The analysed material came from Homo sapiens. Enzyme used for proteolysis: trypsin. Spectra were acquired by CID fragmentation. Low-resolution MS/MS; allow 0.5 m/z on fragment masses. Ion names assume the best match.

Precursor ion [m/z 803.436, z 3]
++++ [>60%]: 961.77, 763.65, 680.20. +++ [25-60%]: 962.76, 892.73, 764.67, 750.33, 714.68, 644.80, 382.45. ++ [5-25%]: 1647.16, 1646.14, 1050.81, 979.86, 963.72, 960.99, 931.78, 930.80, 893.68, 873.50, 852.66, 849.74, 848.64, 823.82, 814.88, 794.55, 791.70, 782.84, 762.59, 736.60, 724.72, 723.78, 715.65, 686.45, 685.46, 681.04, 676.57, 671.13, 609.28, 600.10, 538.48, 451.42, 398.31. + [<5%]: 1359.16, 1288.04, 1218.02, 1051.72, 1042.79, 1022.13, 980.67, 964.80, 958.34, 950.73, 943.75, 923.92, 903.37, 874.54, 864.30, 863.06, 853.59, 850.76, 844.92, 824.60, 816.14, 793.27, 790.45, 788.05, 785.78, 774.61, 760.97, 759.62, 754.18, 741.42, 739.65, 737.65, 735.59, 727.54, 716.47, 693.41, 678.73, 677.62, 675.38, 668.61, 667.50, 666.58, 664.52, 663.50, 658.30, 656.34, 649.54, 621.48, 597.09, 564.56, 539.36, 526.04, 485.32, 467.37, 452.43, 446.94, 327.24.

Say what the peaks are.
y1 +K(tmtpro) at 451.42, y2 +S at 538.48, y3 +Q at 666.58, y4 +P at 763.65, y4(2+) at 382.45, y5 +E at 892.73, y7 +SA at 1050.81, y9(2+) +AA at 597.09, b3 +(tmtpro)-DWE at 735.59, b4 +L at 848.64, b5 +L at 961.77, b9 at 1288.04, b9(2+) at 644.80, b10(2+) +A at 680.20, b11(2+) +S at 723.78, b13 +AE at 1646.14, b13(2+) at 823.82, b16(2+) +PQS at 979.86, y3-17 at 649.54, b5-18 at 943.75, b8-18(2+) at 600.10, b11-18(2+) at 714.68, b12-18(2+) at 750.33, y1 isotope at 452.43, y2 isotope at 539.36, y4 isotope at 764.67, y5 isotope at 893.68, b5 isotope at 962.76, y7 isotope at 1051.72

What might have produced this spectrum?
(tmtpro)-DWELLPSAAASAEPQSK(tmtpro)
Estimated confidence: 0.99